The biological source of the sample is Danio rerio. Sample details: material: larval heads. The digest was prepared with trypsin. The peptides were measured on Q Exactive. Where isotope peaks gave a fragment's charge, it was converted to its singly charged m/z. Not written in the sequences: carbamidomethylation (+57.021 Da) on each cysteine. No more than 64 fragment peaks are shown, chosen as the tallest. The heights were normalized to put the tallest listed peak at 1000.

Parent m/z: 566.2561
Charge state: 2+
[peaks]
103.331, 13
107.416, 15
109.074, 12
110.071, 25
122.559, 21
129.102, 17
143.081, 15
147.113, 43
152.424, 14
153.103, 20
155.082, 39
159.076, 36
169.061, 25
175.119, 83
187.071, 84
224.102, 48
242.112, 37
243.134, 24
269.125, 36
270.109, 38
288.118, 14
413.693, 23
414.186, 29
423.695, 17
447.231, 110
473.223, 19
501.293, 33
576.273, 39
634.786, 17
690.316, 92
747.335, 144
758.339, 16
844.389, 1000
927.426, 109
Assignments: 175.119 is y1, 447.231 is y5, 576.273 is y6, 690.316 is y7, 747.335 is y8, 844.389 is y9, 473.223 is y10(2+), 187.071 is b2, 288.118 is b3, 413.693 is y9-18(2+), 414.186 is y9-17(2+), 927.426 is y10-18, 169.061 is b2-18, 270.109 is b3-18, 159.076 is a2, 155.082 is internal-PG, 269.125 is internal-PGN
Leading candidate: EGTPGNEGSAGR (secure, 99%)
Mods: none
Chemical formula: C43H70N16O20
Monoisotopic mass: 1130.4952 Da
Cleavages seen: 7 of 11
Protein: Chihuahua (col1a1a, Q6U1J5)
Protein positions: 999-1010
Taxon: Danio rerio
Observed mass: 1130.498 Da